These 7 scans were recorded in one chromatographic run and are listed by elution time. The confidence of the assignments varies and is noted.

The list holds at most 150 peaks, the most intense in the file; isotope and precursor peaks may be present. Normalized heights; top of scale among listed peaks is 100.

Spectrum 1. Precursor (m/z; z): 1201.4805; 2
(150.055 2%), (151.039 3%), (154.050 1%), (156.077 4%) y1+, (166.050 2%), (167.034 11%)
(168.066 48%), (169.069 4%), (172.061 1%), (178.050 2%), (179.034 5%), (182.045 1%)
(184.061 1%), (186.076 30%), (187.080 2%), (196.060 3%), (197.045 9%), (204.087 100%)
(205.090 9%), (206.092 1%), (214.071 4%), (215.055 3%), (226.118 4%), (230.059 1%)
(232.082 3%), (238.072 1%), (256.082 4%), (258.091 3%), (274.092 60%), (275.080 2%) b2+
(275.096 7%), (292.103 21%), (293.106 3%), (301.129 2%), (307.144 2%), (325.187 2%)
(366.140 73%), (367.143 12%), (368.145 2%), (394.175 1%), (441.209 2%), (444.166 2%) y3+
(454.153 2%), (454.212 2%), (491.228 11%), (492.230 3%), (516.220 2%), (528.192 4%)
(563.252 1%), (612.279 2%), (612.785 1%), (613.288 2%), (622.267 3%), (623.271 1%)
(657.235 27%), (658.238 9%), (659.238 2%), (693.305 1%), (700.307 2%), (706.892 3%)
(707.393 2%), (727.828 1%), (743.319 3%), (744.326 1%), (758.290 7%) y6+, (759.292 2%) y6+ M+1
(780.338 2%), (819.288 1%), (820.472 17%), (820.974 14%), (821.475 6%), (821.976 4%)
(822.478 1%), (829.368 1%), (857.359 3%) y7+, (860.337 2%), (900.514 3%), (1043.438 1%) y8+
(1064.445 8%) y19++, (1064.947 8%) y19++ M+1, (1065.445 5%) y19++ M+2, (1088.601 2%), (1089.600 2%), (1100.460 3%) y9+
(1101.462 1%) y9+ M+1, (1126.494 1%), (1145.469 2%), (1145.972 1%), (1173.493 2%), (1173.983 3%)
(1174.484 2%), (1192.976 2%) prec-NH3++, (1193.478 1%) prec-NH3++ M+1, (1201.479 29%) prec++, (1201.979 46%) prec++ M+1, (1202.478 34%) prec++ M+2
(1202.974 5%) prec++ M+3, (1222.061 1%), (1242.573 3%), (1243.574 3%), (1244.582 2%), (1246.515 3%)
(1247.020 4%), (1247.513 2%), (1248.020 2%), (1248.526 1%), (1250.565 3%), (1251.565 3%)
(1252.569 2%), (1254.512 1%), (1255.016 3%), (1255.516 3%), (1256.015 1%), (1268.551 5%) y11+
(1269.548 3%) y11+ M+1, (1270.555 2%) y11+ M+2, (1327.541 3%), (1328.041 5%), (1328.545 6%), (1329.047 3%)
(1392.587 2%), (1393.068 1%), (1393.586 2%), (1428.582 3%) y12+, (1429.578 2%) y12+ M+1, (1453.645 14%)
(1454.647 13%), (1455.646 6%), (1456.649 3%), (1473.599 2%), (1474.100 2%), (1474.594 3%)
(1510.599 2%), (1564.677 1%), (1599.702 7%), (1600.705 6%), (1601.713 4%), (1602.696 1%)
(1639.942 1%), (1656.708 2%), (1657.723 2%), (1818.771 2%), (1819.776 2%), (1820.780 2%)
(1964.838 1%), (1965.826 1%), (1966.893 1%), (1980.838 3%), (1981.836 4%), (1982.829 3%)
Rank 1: C(cam)NPGTGQC(cam)VC(cam)PAGWVGEQC(cam)QH
Est. probability: 0.90
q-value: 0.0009; Residues whose order the peaks leave open: C1-N2, P3-V9, P11-A12, G16-Q18, C19-Q20

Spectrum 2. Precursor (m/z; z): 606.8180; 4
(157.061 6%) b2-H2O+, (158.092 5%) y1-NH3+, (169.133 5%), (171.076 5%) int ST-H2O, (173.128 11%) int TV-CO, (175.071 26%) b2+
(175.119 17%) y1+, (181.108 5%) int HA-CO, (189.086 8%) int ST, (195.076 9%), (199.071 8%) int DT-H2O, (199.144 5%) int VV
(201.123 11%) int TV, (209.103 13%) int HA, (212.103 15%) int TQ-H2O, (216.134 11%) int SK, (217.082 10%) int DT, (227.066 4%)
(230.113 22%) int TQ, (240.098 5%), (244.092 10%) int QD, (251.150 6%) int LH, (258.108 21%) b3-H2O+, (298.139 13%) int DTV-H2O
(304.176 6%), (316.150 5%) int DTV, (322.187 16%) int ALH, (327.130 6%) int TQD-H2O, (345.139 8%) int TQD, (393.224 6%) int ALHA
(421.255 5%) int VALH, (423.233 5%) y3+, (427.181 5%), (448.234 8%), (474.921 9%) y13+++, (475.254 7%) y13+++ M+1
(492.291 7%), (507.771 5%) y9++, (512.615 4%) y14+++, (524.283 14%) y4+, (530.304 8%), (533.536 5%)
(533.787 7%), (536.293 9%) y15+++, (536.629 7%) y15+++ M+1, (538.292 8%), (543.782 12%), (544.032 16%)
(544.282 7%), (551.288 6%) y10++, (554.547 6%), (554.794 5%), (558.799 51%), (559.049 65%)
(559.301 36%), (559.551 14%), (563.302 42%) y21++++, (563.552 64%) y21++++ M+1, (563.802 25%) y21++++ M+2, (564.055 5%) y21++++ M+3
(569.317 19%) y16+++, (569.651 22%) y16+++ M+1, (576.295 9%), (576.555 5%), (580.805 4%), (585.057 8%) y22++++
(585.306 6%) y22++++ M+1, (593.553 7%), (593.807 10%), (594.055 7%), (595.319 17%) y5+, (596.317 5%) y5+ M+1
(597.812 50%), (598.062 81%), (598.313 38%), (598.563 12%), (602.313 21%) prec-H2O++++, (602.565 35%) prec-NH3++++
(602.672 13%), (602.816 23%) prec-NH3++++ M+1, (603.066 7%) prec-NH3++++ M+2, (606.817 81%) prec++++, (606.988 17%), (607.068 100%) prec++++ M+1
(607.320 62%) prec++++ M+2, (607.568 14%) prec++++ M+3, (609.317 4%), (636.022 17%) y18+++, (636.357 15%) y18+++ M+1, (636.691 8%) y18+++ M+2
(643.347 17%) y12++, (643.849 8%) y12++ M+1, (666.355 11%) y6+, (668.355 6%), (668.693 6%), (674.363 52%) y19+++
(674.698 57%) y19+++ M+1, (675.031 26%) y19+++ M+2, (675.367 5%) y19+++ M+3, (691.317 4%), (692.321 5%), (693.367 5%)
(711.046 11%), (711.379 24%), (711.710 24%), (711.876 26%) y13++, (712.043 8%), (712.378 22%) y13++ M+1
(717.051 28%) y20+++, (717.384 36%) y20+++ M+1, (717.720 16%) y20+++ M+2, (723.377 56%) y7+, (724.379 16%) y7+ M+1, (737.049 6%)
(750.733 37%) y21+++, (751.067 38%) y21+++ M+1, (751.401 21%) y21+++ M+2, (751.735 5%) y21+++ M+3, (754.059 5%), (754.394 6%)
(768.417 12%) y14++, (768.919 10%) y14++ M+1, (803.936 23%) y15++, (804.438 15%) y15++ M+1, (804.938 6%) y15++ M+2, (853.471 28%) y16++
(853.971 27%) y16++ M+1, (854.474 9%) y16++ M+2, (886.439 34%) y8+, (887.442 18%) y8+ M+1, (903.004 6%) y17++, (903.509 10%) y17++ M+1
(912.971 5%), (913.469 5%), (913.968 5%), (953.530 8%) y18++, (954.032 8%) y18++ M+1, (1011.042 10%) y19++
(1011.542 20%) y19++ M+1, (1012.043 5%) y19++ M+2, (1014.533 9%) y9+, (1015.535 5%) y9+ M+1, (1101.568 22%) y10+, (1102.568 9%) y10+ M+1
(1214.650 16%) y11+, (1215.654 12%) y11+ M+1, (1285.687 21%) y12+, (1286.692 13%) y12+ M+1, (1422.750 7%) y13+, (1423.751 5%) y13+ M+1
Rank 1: SSTQDTVVALHALSKYGAATFTR
Est. probability: 0.99
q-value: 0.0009; Residues whose order the peaks leave open: F21-T22

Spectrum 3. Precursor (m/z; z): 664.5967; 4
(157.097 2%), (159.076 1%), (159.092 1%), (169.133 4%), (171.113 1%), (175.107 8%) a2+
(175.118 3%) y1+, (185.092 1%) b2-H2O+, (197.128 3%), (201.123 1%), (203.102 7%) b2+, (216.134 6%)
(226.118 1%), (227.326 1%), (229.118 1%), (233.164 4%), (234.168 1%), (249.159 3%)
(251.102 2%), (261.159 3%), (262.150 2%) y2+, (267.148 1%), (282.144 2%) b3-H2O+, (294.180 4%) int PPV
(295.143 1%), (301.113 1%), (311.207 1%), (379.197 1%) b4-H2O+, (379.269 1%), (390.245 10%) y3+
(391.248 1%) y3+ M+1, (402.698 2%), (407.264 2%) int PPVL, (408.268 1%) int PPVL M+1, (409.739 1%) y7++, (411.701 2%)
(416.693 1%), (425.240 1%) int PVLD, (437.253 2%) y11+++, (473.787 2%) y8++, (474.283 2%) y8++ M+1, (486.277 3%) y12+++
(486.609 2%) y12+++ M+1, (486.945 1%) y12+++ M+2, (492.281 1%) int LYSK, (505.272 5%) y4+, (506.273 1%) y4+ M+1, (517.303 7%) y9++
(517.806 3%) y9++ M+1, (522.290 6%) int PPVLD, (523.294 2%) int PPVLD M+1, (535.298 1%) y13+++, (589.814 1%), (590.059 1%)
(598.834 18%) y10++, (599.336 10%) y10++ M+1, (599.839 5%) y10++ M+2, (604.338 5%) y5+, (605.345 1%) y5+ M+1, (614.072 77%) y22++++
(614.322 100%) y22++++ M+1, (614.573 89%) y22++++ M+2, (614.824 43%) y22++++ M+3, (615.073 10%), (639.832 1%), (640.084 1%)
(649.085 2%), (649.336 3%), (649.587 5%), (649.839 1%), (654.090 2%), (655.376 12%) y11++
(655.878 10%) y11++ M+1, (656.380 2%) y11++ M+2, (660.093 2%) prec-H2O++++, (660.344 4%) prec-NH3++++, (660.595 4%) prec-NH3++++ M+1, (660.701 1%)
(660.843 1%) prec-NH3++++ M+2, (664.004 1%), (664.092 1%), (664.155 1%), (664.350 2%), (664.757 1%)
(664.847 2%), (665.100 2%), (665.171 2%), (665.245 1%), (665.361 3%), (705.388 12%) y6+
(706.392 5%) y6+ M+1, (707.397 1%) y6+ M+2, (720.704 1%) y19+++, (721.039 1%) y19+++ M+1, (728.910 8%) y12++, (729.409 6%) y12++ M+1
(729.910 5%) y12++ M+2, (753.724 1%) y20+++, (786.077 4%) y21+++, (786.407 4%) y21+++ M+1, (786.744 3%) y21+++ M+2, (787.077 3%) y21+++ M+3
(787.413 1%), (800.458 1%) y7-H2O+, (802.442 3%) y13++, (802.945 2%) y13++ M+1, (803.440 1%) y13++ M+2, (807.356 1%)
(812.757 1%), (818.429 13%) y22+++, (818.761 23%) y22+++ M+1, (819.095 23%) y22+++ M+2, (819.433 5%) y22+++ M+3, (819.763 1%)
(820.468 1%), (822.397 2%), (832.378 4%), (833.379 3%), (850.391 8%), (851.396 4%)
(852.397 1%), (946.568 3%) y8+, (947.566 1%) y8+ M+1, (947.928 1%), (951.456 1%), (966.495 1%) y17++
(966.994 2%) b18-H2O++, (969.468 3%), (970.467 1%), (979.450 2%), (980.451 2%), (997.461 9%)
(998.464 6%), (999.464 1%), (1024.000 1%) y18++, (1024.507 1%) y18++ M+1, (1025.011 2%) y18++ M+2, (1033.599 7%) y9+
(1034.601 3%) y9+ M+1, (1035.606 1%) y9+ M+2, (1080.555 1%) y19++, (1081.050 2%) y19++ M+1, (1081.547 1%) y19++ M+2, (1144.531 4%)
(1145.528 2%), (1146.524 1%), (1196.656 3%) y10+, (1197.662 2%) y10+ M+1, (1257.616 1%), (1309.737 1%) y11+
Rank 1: TTPPVLDSD(-h2o)GSFFLYSKLTVDKSR
Est. probability: 0.60
Next best: TTPPVLDS(-h2o)DGSFFLYSKLTVDKSR 0.10; TTPPVLDSDGS(-h2o)FFLYSKLTVDKSR 0.10; TTPPVLD(-h2o)SDGSFFLYSKLTVDKSR 0.05
Too few site-determining ions to place the modification firmly.

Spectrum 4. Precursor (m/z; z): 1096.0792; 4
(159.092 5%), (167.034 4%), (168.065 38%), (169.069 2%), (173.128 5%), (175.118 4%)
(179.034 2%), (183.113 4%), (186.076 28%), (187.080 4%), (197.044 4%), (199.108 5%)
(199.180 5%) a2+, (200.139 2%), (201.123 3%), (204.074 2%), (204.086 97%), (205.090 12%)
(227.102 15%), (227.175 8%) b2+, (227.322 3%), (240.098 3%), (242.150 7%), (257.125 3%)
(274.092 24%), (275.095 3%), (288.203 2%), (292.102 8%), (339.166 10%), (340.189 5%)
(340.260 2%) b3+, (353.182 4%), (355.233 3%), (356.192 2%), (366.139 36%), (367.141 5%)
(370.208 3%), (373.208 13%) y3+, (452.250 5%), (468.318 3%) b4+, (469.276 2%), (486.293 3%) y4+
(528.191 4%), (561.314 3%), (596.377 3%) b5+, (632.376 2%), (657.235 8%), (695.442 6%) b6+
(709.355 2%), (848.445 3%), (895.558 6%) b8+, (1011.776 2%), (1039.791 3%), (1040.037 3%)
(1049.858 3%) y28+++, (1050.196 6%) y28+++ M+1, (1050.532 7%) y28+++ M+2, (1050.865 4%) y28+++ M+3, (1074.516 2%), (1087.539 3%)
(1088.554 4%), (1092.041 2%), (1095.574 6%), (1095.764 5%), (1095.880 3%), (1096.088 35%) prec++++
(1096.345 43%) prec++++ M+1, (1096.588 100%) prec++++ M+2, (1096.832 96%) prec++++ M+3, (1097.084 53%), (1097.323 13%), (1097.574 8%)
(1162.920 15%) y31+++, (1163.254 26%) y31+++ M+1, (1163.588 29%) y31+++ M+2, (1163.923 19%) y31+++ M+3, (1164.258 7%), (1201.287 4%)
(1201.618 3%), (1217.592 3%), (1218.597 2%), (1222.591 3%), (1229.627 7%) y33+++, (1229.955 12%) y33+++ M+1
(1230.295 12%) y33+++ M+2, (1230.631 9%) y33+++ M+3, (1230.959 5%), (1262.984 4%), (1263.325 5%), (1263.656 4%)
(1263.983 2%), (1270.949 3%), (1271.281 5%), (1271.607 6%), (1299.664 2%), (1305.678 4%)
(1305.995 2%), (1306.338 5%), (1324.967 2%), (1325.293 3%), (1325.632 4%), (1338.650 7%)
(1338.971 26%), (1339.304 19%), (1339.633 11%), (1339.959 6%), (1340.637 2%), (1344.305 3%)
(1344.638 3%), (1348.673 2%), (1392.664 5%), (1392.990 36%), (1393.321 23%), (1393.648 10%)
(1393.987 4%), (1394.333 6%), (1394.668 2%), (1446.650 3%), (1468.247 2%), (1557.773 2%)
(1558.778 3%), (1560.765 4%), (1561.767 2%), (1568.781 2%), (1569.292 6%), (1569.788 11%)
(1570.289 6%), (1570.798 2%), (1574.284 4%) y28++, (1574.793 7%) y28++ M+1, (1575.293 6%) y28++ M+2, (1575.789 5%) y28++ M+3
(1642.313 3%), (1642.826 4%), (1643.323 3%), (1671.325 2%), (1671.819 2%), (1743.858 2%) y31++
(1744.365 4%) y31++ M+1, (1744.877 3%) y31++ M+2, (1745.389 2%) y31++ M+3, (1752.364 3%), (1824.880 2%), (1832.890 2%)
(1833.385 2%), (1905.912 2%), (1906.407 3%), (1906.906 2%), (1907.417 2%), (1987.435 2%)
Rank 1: LLLQQVSLPELPGEYSMKVTGEGCVYLQTSLKYNILPEK
Est. probability: 0.90
Residues whose order the peaks leave open: S7-L8, P9-L11, P12-I35, P37-K39

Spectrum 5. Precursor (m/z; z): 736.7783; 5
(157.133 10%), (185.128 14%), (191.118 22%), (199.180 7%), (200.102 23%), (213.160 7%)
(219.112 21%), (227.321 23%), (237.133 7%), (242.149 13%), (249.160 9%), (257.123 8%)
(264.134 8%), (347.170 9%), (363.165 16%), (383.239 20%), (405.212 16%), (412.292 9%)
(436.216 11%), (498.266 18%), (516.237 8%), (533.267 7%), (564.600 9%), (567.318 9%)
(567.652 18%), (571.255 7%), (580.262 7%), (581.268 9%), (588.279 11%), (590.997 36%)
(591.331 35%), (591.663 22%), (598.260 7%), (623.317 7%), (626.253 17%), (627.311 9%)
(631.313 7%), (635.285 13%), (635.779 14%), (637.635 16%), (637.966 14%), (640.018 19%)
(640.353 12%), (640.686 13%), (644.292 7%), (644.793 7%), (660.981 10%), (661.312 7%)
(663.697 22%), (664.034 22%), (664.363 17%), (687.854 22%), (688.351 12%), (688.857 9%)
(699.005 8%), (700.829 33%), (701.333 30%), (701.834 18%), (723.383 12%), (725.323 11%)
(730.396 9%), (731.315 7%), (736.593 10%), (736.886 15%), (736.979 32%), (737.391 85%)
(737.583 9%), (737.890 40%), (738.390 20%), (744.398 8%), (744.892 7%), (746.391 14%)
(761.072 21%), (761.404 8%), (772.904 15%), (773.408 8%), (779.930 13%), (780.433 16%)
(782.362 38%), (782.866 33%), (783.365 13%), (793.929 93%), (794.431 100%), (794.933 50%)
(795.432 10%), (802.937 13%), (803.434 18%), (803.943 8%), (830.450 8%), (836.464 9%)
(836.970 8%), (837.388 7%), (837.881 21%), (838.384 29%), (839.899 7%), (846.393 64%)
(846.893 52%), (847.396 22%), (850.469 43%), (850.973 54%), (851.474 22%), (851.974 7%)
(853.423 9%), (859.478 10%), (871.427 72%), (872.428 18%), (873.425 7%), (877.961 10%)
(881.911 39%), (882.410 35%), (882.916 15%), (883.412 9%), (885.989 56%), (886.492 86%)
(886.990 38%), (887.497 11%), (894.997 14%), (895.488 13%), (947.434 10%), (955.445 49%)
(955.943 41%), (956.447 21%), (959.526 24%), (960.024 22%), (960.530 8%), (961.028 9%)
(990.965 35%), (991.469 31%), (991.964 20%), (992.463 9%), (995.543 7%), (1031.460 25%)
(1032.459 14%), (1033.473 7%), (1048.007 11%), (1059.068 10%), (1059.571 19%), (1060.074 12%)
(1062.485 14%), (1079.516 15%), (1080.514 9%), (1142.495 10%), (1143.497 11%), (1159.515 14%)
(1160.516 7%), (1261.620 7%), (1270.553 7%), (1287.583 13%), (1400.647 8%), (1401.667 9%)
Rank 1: not identified

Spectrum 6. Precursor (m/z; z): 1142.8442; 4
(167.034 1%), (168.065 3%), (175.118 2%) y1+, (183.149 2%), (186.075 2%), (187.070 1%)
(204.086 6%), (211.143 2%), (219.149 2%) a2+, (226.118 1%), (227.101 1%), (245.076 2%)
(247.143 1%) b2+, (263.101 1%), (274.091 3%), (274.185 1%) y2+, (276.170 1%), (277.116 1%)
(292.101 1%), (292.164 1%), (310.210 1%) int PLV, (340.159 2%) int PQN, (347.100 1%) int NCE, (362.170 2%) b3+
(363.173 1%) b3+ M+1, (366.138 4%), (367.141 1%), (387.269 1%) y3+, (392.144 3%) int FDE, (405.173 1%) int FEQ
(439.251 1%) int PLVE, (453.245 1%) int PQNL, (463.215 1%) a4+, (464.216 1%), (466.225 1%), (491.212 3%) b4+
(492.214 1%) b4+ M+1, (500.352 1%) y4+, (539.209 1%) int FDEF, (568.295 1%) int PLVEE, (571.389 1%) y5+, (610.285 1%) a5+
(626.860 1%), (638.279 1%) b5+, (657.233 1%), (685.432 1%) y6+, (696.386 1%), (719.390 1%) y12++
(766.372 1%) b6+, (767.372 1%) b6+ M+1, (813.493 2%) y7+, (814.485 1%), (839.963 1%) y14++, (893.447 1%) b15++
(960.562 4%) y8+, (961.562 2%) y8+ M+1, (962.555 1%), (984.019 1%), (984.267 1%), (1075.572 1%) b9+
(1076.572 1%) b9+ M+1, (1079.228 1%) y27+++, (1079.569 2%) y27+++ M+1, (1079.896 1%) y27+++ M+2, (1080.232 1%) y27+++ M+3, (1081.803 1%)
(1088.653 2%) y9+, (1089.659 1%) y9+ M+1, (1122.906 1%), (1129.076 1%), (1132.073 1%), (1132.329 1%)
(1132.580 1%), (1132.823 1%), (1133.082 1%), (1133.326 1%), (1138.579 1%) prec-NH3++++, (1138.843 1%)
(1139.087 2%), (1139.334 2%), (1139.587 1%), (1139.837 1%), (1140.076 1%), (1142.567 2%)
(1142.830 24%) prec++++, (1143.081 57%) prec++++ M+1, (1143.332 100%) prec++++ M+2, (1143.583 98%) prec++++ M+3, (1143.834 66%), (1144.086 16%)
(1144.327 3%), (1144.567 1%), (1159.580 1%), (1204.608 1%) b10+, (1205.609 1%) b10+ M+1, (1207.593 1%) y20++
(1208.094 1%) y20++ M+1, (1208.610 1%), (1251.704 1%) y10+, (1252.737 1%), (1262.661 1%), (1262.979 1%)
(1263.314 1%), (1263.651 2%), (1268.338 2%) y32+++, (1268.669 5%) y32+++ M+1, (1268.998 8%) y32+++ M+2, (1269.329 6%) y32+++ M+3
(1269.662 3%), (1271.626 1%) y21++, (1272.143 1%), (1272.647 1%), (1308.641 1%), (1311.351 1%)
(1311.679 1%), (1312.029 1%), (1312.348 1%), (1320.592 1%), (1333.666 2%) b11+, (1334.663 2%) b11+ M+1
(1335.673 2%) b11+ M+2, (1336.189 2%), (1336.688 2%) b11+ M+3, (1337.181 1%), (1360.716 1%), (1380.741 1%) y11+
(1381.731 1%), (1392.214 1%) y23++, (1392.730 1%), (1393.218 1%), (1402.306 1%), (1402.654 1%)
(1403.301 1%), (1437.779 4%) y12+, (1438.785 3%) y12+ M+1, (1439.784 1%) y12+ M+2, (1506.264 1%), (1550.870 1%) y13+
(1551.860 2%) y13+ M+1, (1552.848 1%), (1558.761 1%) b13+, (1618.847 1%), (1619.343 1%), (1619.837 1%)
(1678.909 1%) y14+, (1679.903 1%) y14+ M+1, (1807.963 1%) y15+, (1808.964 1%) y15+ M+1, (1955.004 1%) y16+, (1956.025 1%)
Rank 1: VFDEFKPLVEEPQNLIKQNCELFEQLGEYKFQNALLVR
Est. probability: 0.99
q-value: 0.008; Residues whose order the peaks leave open: V1-F2, P7-V9, P12-Q13, N14-L15, I16-K17, N19-L22

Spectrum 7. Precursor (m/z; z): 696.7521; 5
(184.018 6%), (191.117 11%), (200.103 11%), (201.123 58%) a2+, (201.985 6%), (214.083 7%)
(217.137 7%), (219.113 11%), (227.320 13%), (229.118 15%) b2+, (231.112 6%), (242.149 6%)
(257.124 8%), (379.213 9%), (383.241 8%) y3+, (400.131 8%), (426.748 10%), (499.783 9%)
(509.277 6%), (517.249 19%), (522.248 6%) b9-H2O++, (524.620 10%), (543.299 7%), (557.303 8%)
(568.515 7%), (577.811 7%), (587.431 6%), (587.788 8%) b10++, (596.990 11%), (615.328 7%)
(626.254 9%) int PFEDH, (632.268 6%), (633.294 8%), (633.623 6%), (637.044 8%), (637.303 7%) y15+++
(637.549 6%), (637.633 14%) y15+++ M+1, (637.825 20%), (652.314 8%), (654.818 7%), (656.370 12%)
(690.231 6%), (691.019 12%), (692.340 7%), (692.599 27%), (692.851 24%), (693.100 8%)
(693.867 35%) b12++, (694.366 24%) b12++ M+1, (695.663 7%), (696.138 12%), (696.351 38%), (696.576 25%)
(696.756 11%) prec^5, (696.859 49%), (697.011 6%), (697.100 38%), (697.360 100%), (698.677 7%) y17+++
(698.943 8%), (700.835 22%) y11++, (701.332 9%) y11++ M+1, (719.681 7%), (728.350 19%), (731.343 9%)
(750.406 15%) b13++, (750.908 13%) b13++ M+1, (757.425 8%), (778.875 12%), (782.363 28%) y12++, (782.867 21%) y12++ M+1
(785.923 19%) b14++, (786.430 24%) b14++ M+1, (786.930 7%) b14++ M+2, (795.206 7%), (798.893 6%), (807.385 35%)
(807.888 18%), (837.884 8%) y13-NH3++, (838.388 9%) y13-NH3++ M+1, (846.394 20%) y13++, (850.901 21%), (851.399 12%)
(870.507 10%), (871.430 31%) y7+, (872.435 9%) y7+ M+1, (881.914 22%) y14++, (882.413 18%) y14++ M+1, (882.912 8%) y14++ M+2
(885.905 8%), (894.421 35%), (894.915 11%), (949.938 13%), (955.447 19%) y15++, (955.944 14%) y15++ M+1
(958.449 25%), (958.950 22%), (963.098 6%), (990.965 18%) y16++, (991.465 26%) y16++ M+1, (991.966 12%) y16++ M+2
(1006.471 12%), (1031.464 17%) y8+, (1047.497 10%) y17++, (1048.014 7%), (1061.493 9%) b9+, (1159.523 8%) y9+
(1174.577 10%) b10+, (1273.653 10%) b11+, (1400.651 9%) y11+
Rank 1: DLGEENFK(cam)ALVLIAFAQYLQQC(cam)PFEDHVK
Est. probability: 0.45
Next best: DLGEE(cam)NFKALVLIAFAQYLQQC(cam)PFEDHVK 0.15; DLGE(cam)ENFKALVLIAFAQYLQQC(cam)PFEDHVK 0.15; other 0.25
Too few site-determining ions to place the modification firmly.

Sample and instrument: Experimental condition: material: plasma. The proteins had been digested by trypsin. Fragmentation used: HCD.